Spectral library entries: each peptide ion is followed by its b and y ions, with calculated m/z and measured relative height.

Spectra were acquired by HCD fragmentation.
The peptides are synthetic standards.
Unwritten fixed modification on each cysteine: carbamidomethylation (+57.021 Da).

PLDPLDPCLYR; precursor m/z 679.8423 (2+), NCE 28
175.12 20 y1
211.14 280 b2
326.17 999 b3
338.18 20 y2
423.22 30 b4
517.26 210 y8²⁺
536.31 40 b5
574.77 130 y9²⁺
651.33 240 b6
708.35 829 y5
823.38 140 y6
936.46 60 y7
1033.51 989 y8
1148.54 519 y9
1261.62 80 y10

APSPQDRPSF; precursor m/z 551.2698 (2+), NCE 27
166.09 30 y1
169.10 310 b2
256.13 350 b3
350.17 60 y3
375.18 20 y6²⁺
423.71 999 y7²⁺
425.21 10 b8²⁺
467.22 440 y8²⁺
468.73 50 b9²⁺
481.24 10 b5
506.27 90 y4
515.75 889 y9²⁺
596.27 40 b6
621.30 130 y5
749.36 120 y6
752.37 40 b7
846.41 969 y7
933.44 759 y8
1030.50 50 y9

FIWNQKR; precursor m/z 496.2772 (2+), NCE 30
175.12 80 y1
261.16 100 b2
303.21 30 y2
366.20 310 y5²⁺
422.74 140 y6²⁺
431.27 50 y3
545.32 240 y4
731.39 999 y5
844.48 50 y6

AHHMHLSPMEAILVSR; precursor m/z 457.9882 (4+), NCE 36
175.12 480 y1
209.10 250 b2
262.15 300 y2
346.16 110 b3
361.22 639 y3
407.69 220 b7²⁺
456.22 400 b8²⁺
474.30 999 y4
477.20 40 b4
521.74 120 b9²⁺
586.26 240 b10²⁺
587.39 120 y5
614.26 110 b5
658.42 40 y6
727.35 100 b6
814.38 170 b7

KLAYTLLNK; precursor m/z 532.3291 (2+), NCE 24
147.11 120 y1
242.19 160 b2
261.16 170 y2
313.22 100 b3
374.24 50 y3
376.22 20 y6²⁺
476.29 60 b4
487.32 50 y4
577.33 30 b5
588.37 120 y5
690.42 90 b6
751.43 210 y6
803.50 190 b7
822.47 999 y7
917.55 120 b8
935.56 829 y8

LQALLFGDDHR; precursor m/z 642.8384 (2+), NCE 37
175.12 200 y1
242.15 539 b2
312.18 999 y2
313.19 559 b3
373.66 20 y6²⁺
426.27 60 b4
427.20 120 y3
430.21 20 y7²⁺
542.23 20 y4
599.25 180 y5
746.32 350 y6
859.41 290 y7
972.49 160 y8
973.50 50 b9
1043.53 330 y9

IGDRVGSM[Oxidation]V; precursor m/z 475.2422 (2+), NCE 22
118.09 110 y1
171.11 110 b2
265.12 150 y2
286.14 40 b3
352.15 50 y3
390.19 20 y7²⁺
409.18 80 y4
416.70 999 b8²⁺
442.24 100 b4
508.24 60 y5
541.31 150 b5
598.33 140 b6
664.34 40 y6
685.36 150 b7
779.37 160 y7
832.40 310 b8
836.39 539 y8

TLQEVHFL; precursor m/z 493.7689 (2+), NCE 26
132.10 200 y1
215.14 999 b2
279.17 50 y2
343.20 20 b3
386.70 70 y6²⁺
416.23 180 y3
443.25 70 y7²⁺
515.30 90 y4
644.34 190 y5
708.37 20 b6
772.40 649 y6
885.48 20 y7

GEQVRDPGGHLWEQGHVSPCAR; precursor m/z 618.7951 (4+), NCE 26
503.24 66 y4
517.24 66 b10²⁺
526.25 26 y13³⁺
545.26 13 y14³⁺
573.79 39 b11²⁺
590.27 118 y5
595.28 79 b16³⁺
596.62 999 y16³⁺
628.30 26 b17³⁺
657.31 26 b18³⁺
663.80 79 y11²⁺
685.33 579 b6
689.34 66 y6
720.35 79 y12²⁺
762.70 13 y20³⁺
823.89 26 b15²⁺
892.42 13 b16²⁺
896.42 26 b9

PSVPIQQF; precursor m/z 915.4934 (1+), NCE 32
166.09 180 y1
185.09 130 b2
284.16 210 b3
294.14 110 y2
381.21 210 b4
422.20 290 y3
494.30 310 b5
622.36 370 b6
632.34 999 y5
750.41 270 b7

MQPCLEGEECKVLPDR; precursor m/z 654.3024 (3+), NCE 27
175.12 50 y1
260.11 220 b2
387.20 80 y3
444.24 10 y7²⁺
500.28 70 y4
599.35 40 y5
601.80 30 y10²⁺
666.32 30 y11²⁺
722.86 70 y12²⁺
727.45 10 y6
802.87 70 y13²⁺
851.40 999 y14²⁺
887.48 10 y7
1202.58 20 y10
1331.63 20 y11
1444.71 20 y12

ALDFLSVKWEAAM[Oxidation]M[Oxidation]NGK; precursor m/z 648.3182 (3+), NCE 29
147.11 80 y1
185.13 559 b2
204.13 70 y2
300.16 589 b3
318.18 50 y3
342.15 30 y6²⁺
377.66 20 y7²⁺
447.22 160 b4
465.21 80 y4
535.23 20 y9²⁺
560.31 60 b5
599.27 230 y10²⁺
612.25 130 y5
647.34 20 b6
683.29 220 y6
692.32 579 y12²⁺
739.87 30 b13²⁺
748.87 450 y13²⁺
754.32 290 y7
813.39 40 b14²⁺
822.40 380 y14²⁺
879.91 999 y15²⁺
883.36 170 y8
936.46 50 y16²⁺
1060.58 30 b9
1069.44 260 y9
1197.54 80 y10
1296.61 20 y11
1383.64 30 y12

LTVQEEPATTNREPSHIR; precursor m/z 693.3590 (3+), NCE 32
175.12 80 y1
215.14 180 b2
605.82 20 y10²⁺
609.35 70 y5
641.34 20 y11²⁺
689.86 939 y12²⁺
754.38 519 y13²⁺
818.91 939 y14²⁺
882.93 999 y15²⁺
932.47 599 y16²⁺
982.99 250 y17²⁺